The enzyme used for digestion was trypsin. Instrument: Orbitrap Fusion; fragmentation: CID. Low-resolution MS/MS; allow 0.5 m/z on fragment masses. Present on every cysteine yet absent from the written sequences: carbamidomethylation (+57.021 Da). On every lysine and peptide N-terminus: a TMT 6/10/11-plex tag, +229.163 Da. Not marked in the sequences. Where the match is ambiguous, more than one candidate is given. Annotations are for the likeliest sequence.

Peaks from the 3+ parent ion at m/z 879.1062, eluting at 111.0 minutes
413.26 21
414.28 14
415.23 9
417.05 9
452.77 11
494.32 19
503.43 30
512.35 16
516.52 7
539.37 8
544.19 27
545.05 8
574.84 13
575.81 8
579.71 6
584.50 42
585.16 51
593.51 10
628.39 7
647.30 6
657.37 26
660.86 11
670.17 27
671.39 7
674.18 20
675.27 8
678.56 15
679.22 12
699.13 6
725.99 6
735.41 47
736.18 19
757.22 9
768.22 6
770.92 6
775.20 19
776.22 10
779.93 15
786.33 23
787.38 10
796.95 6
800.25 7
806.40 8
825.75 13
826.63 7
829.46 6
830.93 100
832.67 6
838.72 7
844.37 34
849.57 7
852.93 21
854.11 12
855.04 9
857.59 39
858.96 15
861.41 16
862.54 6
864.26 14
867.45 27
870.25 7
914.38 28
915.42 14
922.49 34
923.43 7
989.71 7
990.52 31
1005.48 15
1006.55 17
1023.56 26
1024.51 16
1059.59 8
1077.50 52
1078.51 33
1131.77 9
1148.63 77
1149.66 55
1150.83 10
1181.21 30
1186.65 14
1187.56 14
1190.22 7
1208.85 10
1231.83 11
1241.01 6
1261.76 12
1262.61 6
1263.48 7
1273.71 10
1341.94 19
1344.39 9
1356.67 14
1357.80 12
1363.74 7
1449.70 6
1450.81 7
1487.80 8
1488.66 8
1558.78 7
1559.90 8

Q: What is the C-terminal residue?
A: Arginine, written R.

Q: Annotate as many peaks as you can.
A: 413.26 (y3); 539.37 (y8^2); 544.19 (y4); 545.05 (y4 M+1); 574.84 (y9^2); 628.39 (b10-H2O^2); 657.37 (y5); 674.18 (b5); 675.27 (b5 M+1); 770.92 (b13-H2O^2); 779.93 (b13^2); 786.33 (y6); 787.38 (y6 M+1); 857.59 (y14^2); 861.41 (b14^2); 914.38 (y7); 915.42 (y7 M+1); 922.49 (b7); 923.43 (b7 M+1); 1005.48 (b8-H2O); 1006.55 (b8-NH3); 1023.56 (b8); 1024.51 (b8 M+1); 1059.59 (y8-H2O); 1077.50 (y8); 1078.51 (y8 M+1); 1148.63 (y9); 1149.66 (y9 M+1); 1186.65 (b9); 1261.76 (y10); 1262.61 (y10 M+1); 1273.71 (b10); 1356.67 (b11-H2O); 1357.80 (b11-H2O M+1); 1449.70 (y12); 1487.80 (b12); 1488.66 (b12 M+1); 1558.78 (b13); 1559.90 (b13 M+1)

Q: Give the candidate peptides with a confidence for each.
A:
- GQTGTTFTYSTIAYQELMHTR | 99%

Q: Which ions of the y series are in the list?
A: y3, y4, y5, y6, y7, y8, y9, y10, y12 and y14.

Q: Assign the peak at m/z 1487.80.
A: m/z 1487.80, ion b12, the first 12 residues (GQTGTTFTYSTI), charge 1+.

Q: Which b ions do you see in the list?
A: b5, b7, b8, b9, b10, b12, b13 and b14.